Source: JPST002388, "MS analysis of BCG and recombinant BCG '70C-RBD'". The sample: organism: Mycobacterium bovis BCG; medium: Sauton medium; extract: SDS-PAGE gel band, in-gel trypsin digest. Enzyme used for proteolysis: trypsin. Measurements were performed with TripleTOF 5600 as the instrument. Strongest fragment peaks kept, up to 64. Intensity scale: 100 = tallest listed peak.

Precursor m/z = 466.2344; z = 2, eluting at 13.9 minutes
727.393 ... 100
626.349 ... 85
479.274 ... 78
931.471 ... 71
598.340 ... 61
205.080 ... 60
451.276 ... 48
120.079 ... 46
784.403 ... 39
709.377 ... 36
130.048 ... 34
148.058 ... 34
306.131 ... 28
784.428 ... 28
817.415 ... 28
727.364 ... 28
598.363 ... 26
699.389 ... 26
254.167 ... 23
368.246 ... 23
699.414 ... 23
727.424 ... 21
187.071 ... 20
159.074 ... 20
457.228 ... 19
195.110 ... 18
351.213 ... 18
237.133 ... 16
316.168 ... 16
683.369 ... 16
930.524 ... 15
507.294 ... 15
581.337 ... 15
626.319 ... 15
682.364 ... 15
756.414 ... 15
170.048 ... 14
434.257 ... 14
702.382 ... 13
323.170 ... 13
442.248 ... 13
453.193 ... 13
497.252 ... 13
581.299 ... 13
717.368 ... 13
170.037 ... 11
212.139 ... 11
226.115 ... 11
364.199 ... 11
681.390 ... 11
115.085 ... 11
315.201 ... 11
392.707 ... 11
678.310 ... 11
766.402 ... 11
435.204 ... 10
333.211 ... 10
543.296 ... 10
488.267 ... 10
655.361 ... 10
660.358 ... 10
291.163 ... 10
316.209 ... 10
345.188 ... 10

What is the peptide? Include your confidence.
* RPPQFTGE | 0.99

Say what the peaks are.
y1 at 148.058; y2 at 205.080; y3 at 306.131; y4 at 453.193; y6 at 678.310; b3 at 351.213; b4 at 479.274; b5 at 626.349; b6 at 727.393; b6^2 at 364.199; b7 at 784.403; b7^2 at 392.707; y1-H2O at 130.048; y2-H2O at 187.071; b2-NH3 at 237.133; b6-H2O at 709.377; b7-H2O at 766.402; a4 at 451.276; a6 at 699.389; a7 at 756.414; precursor-H2O^2 at 457.228; internal PPQ at 323.170; F immonium at 120.079

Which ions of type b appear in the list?
b3, b4, b5, b6 and b7.

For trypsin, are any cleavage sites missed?
Missed sites: 0.

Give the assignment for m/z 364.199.
Ion: b6^2. m/z: 364.199. Corresponds to the first 6 residues (RPPQFT), charge 2+.

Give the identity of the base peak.
mz=727.393; ion=b6; description=the first 6 residues (RPPQFT), charge 1+